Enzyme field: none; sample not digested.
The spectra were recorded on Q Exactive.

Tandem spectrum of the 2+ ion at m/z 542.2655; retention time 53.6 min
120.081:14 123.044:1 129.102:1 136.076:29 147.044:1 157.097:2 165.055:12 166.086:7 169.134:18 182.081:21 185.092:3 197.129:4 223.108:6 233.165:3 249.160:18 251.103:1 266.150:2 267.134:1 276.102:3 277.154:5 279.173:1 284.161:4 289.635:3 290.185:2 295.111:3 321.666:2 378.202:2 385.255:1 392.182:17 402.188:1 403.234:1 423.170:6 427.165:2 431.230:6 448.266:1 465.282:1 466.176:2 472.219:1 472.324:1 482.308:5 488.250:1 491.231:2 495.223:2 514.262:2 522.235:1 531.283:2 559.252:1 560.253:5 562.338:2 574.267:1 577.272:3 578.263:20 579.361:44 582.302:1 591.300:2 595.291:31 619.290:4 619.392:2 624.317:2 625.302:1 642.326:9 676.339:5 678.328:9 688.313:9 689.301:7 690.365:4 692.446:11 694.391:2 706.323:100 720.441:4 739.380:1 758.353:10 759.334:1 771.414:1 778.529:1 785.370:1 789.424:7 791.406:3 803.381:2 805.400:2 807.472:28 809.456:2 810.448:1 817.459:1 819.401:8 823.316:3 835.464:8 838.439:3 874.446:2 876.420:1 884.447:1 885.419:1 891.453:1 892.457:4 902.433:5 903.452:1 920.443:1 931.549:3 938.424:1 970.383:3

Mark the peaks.
m/z 706.323: b6
m/z 136.076: imm Y
m/z 182.081: y1
m/z 578.263: b5
m/z 120.081: imm F
m/z 642.326: b6-CH4SO
m/z 688.313: b6-H2O
m/z 678.328: a6
m/z 689.301: b6-NH3
m/z 423.170: internal FM(ox)Q
m/z 431.230: b4
m/z 560.253: b5-H2O
m/z 619.290: internal PVFM(ox)Q
m/z 284.161: b3
m/z 185.092: b2
m/z 803.381: b7
m/z 491.231: internal PVFM(ox)
m/z 514.262: b5-CH4SO
m/z 266.150: b3-H2O
m/z 378.202: y3
m/z 157.097: a2
m/z 885.419: b8-NH3
m/z 739.380: b7-CH4SO
m/z 472.219: internal M(ox)QPV
m/z 785.370: b7-H2O
m/z 488.250: y4-H2O
m/z 403.234: a4
m/z 522.235: internal VFM(ox)Q

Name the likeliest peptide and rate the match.
SPVFM(ox)QPVY
Confidence: 98%

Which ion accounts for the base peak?
It is b6 at m/z 706.323: the first 6 residues (SPVFMQ), charge 1+.

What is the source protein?
La-related protein 4 (LARP4, Q71RC2), residues 303 to 311.